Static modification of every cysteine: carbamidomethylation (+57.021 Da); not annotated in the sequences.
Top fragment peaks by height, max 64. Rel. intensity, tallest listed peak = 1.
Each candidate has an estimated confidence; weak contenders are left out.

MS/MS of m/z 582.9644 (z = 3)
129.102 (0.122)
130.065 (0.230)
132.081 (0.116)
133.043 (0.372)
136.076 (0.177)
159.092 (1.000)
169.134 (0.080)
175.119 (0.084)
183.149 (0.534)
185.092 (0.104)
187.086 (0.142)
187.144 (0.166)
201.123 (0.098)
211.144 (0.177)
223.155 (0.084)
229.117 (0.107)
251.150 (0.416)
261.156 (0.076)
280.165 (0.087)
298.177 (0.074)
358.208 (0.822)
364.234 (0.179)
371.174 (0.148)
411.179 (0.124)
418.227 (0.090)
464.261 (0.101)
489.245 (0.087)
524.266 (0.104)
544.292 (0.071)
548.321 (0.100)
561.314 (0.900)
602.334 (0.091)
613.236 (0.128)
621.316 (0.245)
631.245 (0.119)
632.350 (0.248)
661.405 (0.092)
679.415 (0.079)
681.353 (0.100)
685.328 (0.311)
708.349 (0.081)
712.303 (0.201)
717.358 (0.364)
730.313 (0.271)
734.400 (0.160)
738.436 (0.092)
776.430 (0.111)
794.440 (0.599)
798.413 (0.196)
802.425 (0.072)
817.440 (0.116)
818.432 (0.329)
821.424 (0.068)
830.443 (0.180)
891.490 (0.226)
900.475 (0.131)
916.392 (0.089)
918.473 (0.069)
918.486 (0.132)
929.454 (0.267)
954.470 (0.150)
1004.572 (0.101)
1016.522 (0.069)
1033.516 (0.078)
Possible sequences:
  HLGYVDIMWAPFAAR [99%]
Formula: C83H119N21O19S; Share of listed intensity explained: 33%; Cleavages seen: 8 of 14; Source protein: Glutathione S-transferase omega (NEMVEDRAFT_v1g83876, A7RJG9); Species: Nematostella vectensis; Residues the ladder does not order: H1-L2, G3-D6, F12-A14
Labelled peaks:
- 136.076: Y immonium
- 159.092: W immonium
- 175.119: y1
- 223.155: a2
- 251.150: b2
- 464.261: y4
- 544.292: y5-NH3
- 561.314: y5
- 632.350: y6
- 685.328: b6
- 798.413: b7
- 818.432: y7
- 929.454: b8

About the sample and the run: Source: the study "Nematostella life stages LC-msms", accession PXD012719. Taxon: Nematostella vectensis. The proteins underwent trypsin digestion. Instrument of acquisition: Q Exactive. The peak lists were processed by MaxQuant, which moves fragments of known charge to their 1+ m/z.